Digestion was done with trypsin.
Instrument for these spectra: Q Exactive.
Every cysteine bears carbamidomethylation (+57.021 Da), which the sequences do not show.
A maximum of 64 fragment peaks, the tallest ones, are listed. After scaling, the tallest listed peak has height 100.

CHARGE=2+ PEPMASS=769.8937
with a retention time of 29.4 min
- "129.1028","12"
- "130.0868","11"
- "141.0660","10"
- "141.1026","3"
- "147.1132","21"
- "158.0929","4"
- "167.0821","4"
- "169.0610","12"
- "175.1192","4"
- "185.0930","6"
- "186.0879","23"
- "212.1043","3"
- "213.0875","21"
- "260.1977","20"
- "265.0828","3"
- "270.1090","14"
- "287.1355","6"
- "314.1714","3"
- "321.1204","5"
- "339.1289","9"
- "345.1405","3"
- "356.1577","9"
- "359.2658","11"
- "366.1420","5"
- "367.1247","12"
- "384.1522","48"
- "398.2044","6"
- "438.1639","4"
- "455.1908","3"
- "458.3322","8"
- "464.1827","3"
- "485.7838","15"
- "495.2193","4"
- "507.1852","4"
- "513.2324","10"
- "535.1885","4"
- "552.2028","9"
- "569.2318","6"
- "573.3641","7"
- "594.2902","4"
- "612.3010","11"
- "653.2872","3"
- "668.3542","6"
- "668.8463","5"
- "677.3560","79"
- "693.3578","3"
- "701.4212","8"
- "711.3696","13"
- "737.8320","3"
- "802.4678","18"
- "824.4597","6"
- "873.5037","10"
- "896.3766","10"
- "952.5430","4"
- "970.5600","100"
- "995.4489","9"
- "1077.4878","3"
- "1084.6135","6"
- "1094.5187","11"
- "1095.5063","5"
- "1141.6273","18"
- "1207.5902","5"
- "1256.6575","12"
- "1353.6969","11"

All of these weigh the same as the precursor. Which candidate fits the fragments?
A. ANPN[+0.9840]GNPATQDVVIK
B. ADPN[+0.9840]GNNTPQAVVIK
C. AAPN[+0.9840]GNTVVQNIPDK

ANPN[+0.9840]GNPATQDVVIK, labeled A.

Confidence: 99%
Labelled peaks:
| m/z | ion |
|---|---|
| 147.1132 | y1 |
| 260.1977 | y2 |
| 359.2658 | y3 |
| 458.3322 | y4 |
| 573.3641 | y5 |
| 701.4212 | y6 |
| 802.4678 | y7 |
| 873.5037 | y8 |
| 970.5600 | y9 |
| 485.7838 | y9^2+ |
| 1084.6135 | y10 |
| 1141.6273 | y11 |
| 1256.6575 | y12 |
| 1353.6969 | y13 |
| 677.3560 | y13^2+ |
| 186.0879 | b2 |
| 455.1908 | b5 |
| 569.2318 | b6 |
| 129.1028 | y1-H2O |
| 130.0868 | y1-NH3 |
| 952.5430 | y9-H2O |
| 668.3542 | y13-H2O^2+ |
| 668.8463 | y13-NH3^2+ |
| 169.0610 | b2-NH3 |
| 438.1639 | b5-NH3 |
| 552.2028 | b6-NH3 |
| 158.0929 | a2 |
| 185.0930 | int(PN[+0.9840]-CO) |
| 212.1043 | int(NP) |
| 213.0875 | int(PN[+0.9840]) |
| 270.1090 | int(PN[+0.9840]G) |
| 314.1714 | int(DVV) |
| 345.1405 | int(TQD) |
| 384.1522 | int(NPN[+0.9840]G) |
| 398.2044 | int(PATQ) |
| 513.2324 | int(PATQD) |
| 612.3010 | int(PATQDV) |